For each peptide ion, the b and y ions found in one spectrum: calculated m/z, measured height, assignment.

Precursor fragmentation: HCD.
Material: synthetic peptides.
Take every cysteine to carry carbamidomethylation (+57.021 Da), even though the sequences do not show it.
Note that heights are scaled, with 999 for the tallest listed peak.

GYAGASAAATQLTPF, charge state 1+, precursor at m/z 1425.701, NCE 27
263.139 = 343 [y2+]; 364.187 = 151 [y3+]
420.188 = 161 [b5+]; 507.220 = 101 [b6+]
578.257 = 343 [b7+]; 605.329 = 61 [y5+]
649.294 = 666 [b8+]; 706.377 = 81 [y6+]
720.331 = 747 [b9+]; 821.379 = 545 [b10+]
949.437 = 525 [b11+]; 1062.521 = 999 [b12+]
1163.569 = 959 [b13+]

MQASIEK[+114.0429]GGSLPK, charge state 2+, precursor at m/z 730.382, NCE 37
147.113 = 170 [y1+]; 244.166 = 999 [y2+]
260.106 = 919 [b2+]; 331.143 = 350 [b3+]
357.250 = 90 [y3+]; 418.175 = 60 [b4+]
444.282 = 70 [y4+]; 501.303 = 80 [y5+]
558.325 = 500 [y6+]; 800.462 = 350 [y7+]
929.505 = 420 [y8+]; 1042.589 = 190 [y9+]
1129.621 = 330 [y10+]; 1200.658 = 480 [y11+]

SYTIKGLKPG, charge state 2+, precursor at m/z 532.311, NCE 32
173.092 = 999 [y2+]; 251.103 = 190 [b2+]
300.197 = 40 [y6++]; 301.187 = 80 [y3+]
352.150 = 260 [b3+]; 356.739 = 20 [y7++]
407.263 = 120 [y8++]; 465.234 = 40 [b4+]
471.293 = 120 [y5+]; 488.795 = 40 [y9++]
494.795 = 30 [b9++]; 593.329 = 20 [b5+]
599.388 = 230 [y6+]; 650.351 = 110 [b6+]
712.472 = 90 [y7+]; 763.435 = 150 [b7+]
813.519 = 170 [y8+]; 891.530 = 90 [b8+]

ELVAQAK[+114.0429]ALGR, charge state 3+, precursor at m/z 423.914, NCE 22
173.116 = 30 [y3++]; 175.119 = 30 [y1+]
208.634 = 30 [y4++]; 232.140 = 280 [y2+]
243.134 = 130 [b2+]; 329.703 = 450 [y5++]
342.202 = 30 [b3+]; 345.224 = 320 [y3+]
365.222 = 500 [y6++]; 416.262 = 739 [y4+]
429.251 = 250 [y7++]; 464.770 = 999 [y8++]
514.304 = 450 [y9++]; 570.846 = 20 [y10++]
612.335 = 30 [b6+]; 658.399 = 50 [y5+]
729.437 = 100 [y6+]; 857.495 = 10 [y7+]

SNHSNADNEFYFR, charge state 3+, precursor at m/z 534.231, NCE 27
175.119 = 100 [y1+]; 202.082 = 20 [b2+]
243.129 = 50 [y3++]; 306.130 = 30 [b6++]
316.663 = 70 [y4++]; 322.187 = 330 [y2+]
339.141 = 50 [b3+]; 363.644 = 90 [b7++]
420.665 = 70 [b8++]; 426.173 = 40 [b4+]
485.186 = 120 [b9++]; 485.251 = 999 [y3+]
540.216 = 80 [b5+]; 611.253 = 180 [b6+]
632.319 = 919 [y4+]; 726.280 = 220 [b7+]
761.362 = 200 [y5+]; 840.323 = 180 [b8+]
875.405 = 150 [y6+]; 969.366 = 190 [b9+]
990.432 = 40 [y7+]; 1116.434 = 20 [b10+]

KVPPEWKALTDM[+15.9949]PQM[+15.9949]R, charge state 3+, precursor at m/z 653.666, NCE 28
228.171 = 162 [b2+]; 274.136 = 54 [y4++]
547.266 = 162 [y4+]; 694.301 = 108 [y5+]
704.839 = 27 [y11++]; 769.361 = 27 [y12++]
809.328 = 54 [y6+]; 817.887 = 243 [y13++]
866.413 = 999 [y14++]; 910.376 = 54 [y7+]
915.948 = 54 [y15++]; 1023.460 = 27 [y8+]
1094.497 = 27 [y9+]

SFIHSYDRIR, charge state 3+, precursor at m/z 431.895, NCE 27
175.119 = 40 [y1+]; 222.656 = 50 [y3++]
235.108 = 210 [b2+]; 348.192 = 20 [b3+]
361.701 = 20 [y5++]; 405.217 = 300 [y6++]
444.304 = 50 [y3+]; 473.746 = 989 [y7++]
485.251 = 10 [b4+]; 530.288 = 999 [y8++]
603.823 = 80 [y9++]; 809.426 = 20 [y6+]

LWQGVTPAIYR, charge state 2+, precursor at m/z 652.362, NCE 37
175.119 = 250 [y1+]; 300.171 = 360 [b2+]
310.182 = 90 [y5++]; 338.182 = 110 [y2+]
428.229 = 30 [b3+]; 451.266 = 60 [y3+]
485.251 = 50 [b4+]; 522.303 = 70 [y4+]
619.356 = 639 [y5+]; 720.404 = 400 [y6+]
819.472 = 170 [y7+]; 876.494 = 999 [y8+]
1004.552 = 669 [y9+]; 1190.632 = 20 [y10+]

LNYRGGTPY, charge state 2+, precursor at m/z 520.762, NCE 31
182.081 = 60 [y1+]; 228.134 = 70 [b2+]
279.134 = 999 [y2+]; 380.182 = 20 [y3+]
430.225 = 30 [b8++]; 547.299 = 30 [b4+]
604.320 = 10 [b5+]; 650.326 = 30 [y6+]
661.342 = 40 [b6+]; 762.389 = 619 [b7+]
813.389 = 150 [y7+]; 927.432 = 120 [y8+]

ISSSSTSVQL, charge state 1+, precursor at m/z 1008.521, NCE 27
201.123 = 143 [b2+]; 260.160 = 999 [y2+]
288.155 = 143 [b3+]; 359.229 = 326 [y3+]
375.187 = 428 [b4+]; 446.261 = 163 [y4+]
462.219 = 367 [b5+]; 547.309 = 326 [y5+]
563.267 = 326 [b6+]; 634.341 = 163 [y6+]
650.299 = 449 [b7+]; 721.373 = 530 [y7+]
749.368 = 999 [b8+]; 808.405 = 163 [y8+]
877.426 = 897 [b9+]; 895.437 = 122 [y9+]

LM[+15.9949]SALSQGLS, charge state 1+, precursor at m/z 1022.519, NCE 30
261.127 = 410 [b2+]; 348.159 = 350 [b3+]
404.214 = 100 [y4+]; 419.196 = 999 [b4+]
491.246 = 120 [y5+]; 532.280 = 300 [b5+]
619.312 = 140 [b6+]; 747.371 = 110 [b7+]
804.392 = 210 [b8+]

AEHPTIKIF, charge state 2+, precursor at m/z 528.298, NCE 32
166.086 = 290 [y1+]; 201.087 = 90 [b2+]
279.170 = 210 [y2+]; 338.146 = 999 [b3+]
359.729 = 70 [y6++]; 407.265 = 120 [y3+]
428.258 = 420 [y7++]; 445.758 = 180 [b8++]
536.246 = 150 [b5+]; 649.330 = 400 [b6+]
718.450 = 500 [y6+]; 777.425 = 390 [b7+]

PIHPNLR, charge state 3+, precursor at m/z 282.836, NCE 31
174.605 = 80 [b3++]; 175.119 = 430 [y1+]
211.144 = 20 [b2+]; 250.153 = 160 [y4++]
280.153 = 30 [b5++]; 288.203 = 250 [y2+]
318.682 = 130 [y5++]; 348.203 = 130 [b3+]
402.246 = 739 [y3+]; 499.299 = 999 [y4+]
636.358 = 20 [y5+]

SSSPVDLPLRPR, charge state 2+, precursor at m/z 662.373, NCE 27
175.119 = 70 [y1+]; 272.172 = 100 [y2+]
376.250 = 999 [y6++]; 433.764 = 50 [y7++]
531.825 = 260 [y9++]; 573.251 = 150 [b6+]
575.341 = 150 [y10++]; 638.410 = 180 [y5+]
751.494 = 250 [y6+]; 866.521 = 40 [y7+]
965.589 = 20 [y8+]; 1052.573 = 60 [b10+]